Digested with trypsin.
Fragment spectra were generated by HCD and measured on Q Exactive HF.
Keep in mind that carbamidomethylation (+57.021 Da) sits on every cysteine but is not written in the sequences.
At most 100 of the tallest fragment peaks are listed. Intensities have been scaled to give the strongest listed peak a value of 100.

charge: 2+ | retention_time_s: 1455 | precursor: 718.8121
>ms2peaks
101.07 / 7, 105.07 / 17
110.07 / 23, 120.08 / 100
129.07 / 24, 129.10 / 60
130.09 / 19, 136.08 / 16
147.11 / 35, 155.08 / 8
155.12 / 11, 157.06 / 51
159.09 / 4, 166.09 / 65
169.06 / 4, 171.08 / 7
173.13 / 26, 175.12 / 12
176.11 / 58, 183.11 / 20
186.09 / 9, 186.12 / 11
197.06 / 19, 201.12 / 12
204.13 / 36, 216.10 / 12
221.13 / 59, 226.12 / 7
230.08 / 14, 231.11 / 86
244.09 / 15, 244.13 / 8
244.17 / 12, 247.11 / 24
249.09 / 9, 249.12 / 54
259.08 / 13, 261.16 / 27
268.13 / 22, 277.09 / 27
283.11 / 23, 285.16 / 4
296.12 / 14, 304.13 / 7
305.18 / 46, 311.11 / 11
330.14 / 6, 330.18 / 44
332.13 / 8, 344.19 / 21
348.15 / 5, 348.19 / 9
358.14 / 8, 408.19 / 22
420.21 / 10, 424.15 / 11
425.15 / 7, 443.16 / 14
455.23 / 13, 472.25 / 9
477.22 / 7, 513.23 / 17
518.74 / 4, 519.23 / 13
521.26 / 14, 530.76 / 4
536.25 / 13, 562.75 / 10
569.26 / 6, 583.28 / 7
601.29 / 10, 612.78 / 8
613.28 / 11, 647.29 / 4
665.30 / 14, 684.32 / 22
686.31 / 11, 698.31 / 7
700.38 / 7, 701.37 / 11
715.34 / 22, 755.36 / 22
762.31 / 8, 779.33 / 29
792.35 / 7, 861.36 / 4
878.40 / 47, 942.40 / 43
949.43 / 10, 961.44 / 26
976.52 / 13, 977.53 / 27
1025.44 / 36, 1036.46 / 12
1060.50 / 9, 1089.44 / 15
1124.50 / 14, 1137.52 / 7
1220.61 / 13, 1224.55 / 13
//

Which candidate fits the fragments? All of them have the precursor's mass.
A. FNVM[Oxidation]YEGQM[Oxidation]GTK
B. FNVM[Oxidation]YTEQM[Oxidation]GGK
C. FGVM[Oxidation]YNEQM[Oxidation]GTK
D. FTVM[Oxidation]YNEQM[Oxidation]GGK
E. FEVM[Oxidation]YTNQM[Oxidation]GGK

FTVM[Oxidation]YNEQM[Oxidation]GGK, listed as D. How many b and y ions match? 2 for A, 6 for B, 2 for C, 11 for D and 5 for E.

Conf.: 0.99
Fragment annotation: 101.07 -> immonium Q, 120.08 -> immonium F, 129.10 -> y1-H2O, 130.09 -> y1-NH3, 136.08 -> immonium Y, 147.11 -> y1, 186.12 -> y2-H2O, 204.13 -> y2, 221.13 -> a2, 231.11 -> b2-H2O, 244.13 -> y3-NH3, 249.12 -> b2, 261.16 -> y3, 330.18 -> b3-H2O, 344.19 -> y4-CH4SO, 348.19 -> b3, 408.19 -> y4, 425.15 -> M[Oxidation]YN internal, 472.25 -> y5-CH4SO, 477.22 -> b4-H2O, 519.23 -> y5-NH3, 536.25 -> y5, 601.29 -> y6-CH4SO, 647.29 -> y6-H2O, 665.30 -> y6, 715.34 -> y7-CH4SO, 762.31 -> y7-NH3, 779.33 -> y7, 878.40 -> y8-CH4SO, 942.40 -> y8, 1025.44 -> y9-CH4SO, 1089.44 -> y9, 1124.50 -> y10-CH4SO